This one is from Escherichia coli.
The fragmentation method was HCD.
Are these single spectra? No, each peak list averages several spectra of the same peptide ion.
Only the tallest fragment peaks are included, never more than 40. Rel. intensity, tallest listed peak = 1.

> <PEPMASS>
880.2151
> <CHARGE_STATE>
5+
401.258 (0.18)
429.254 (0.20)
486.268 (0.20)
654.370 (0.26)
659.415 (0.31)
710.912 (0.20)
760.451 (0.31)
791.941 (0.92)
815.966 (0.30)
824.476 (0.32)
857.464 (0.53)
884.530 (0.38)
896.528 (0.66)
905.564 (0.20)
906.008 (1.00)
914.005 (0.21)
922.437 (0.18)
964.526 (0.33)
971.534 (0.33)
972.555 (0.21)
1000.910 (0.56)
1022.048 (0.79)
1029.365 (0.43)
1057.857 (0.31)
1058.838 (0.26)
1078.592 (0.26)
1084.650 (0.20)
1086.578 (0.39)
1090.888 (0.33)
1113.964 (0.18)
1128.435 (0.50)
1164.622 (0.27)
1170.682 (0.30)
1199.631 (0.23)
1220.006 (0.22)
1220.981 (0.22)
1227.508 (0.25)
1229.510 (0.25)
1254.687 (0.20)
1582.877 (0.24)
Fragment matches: 659.415 [y7] | 905.564 [y9] | 1170.682 [y11] | 654.370 [y12(2+)] | 710.912 [y13(2+)] | 760.451 [y14(2+)] | 824.476 [y15(2+)] | 906.008 [y16(2+)] | 971.534 [y17(2+)] | 1022.048 [y18(2+)] | 1086.578 [y19(2+)] | 1199.631 [y21(2+)] | 815.966 [y15-NH3(2+)] | 1220.006 [b21-NH3(2+)]
Leading candidate: PLFGYC[Carbamidomethyl]C[Carbamidomethyl]SGVVYTEHDNPEETMYQVLHHQFVASALAVK (probable, 90%)
Cleavages seen: 12 of 37; Residues the ladder does not order: P1-N17, P18-E19, H28-Q29, F30-V31, A32-K38